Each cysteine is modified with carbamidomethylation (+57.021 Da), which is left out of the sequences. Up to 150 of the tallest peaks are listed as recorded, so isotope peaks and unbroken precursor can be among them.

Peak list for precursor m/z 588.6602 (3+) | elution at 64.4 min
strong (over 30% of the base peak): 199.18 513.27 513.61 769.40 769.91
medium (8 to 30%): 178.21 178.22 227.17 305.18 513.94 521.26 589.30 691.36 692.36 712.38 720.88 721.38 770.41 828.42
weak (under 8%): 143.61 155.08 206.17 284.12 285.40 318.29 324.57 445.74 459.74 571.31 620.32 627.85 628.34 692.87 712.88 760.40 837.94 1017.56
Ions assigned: 305.18 y3 +GTK, 521.26 y5 +SE, 620.32 y6 +V, 691.36 y7 +A, 828.42 y8 +H, 571.31 y10++ +AK[+114.0429], 627.85 y11++ +L, 720.88 y13++ +GE, 769.40 y14++ +P, 513.27 y14+++, 227.17 b2 +LL, 760.40 y14-H2O++, 199.18 a2, 155.08 int. PG, 284.12 int. PGE, 513.61 y14+++ 13C, 513.94 y14+++ 13C2, 692.36 y7 13C, 721.38 y13++ 13C, 769.91 y14++ 13C, 770.41 y14++ 13C2
Best candidate: LLPGELAK[+114.0429]HAVSEGTK (0.99)
Mods: a diglycine remnant of ubiquitin on K8
Theoretical neutral mass: 1762.9577 Da
Cleavages seen: 9 of 15
Neutral mass: 1762.959 Da
Peptide ends: one end was not made by the enzyme
Residues whose order the peaks leave open: G4-E5, A7-K8, S12-E13, G14-K16

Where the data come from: The sample was prepared from Homo sapiens. The peptides come from proteins digested with trypsin. Tandem mass spectra were obtained on Orbitrap Fusion Lumos by means of HCD fragmentation.